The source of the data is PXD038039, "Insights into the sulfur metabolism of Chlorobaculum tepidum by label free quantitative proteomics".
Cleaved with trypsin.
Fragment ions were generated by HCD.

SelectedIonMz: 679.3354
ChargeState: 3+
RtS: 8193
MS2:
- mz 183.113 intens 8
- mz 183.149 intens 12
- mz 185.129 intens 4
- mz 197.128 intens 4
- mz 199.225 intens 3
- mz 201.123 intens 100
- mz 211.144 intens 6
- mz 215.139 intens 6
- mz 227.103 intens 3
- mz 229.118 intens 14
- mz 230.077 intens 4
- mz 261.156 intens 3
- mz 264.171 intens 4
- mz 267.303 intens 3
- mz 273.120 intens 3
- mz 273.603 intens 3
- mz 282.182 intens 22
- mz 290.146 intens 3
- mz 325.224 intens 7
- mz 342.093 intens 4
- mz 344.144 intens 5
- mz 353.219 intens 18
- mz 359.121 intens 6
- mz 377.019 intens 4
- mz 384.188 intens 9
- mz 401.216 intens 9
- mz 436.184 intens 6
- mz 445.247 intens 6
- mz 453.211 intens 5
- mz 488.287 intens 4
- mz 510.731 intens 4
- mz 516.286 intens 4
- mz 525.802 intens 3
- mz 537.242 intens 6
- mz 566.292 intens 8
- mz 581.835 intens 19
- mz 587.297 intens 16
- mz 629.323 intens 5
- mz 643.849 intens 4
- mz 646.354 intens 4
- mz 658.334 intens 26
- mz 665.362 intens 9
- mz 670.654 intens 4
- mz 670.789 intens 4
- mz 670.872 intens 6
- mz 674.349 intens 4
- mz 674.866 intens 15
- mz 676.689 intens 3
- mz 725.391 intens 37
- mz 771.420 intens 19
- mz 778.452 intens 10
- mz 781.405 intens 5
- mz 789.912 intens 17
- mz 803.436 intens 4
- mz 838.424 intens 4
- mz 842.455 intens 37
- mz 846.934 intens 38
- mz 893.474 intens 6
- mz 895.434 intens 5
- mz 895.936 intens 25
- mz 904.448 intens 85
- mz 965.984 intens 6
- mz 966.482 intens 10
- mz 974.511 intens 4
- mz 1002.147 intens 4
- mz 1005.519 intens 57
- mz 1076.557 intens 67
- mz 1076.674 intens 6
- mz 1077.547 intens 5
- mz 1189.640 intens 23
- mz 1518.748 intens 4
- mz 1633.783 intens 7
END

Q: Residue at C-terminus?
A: R = arginine.

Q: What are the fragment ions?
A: y2 at 290.146 | y3 at 453.211 | y4 at 566.292 | y5 at 665.362 | y6 at 778.452 | y7 at 893.474 | y9++ at 581.835 | y10++ at 646.354 | y11++ at 674.866 | y12++ at 725.391 | y13++ at 789.912 | y14++ at 846.934 | y15++ at 904.448 | b2 at 229.118 | b3 at 344.144 | y2-NH3 at 273.120 | y3-NH3 at 436.184 | y8-H2O++ at 516.286 | y13-NH3++ at 781.405 | y14-NH3++ at 838.424 | y15-H2O++ at 895.434 | y15-NH3++ at 895.936 | a2 at 201.123 | DN internal at 230.077 | DNE internal at 359.121

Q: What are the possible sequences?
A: DIDNETGELRDIVLYDR
Confidence: 0.99
Alternative assignments: none
Looks chimeric with: APIAYALAWPER, charge 2, m/z 679.37; its peaks: b3 at 282.182 | b4 at 353.219 | y3 at 401.216 | y4 at 587.297 | y5 at 658.334 | y6 at 771.420 | y7 at 842.455 | y8 at 1005.519 | y9 at 1076.557 | y10 at 1189.640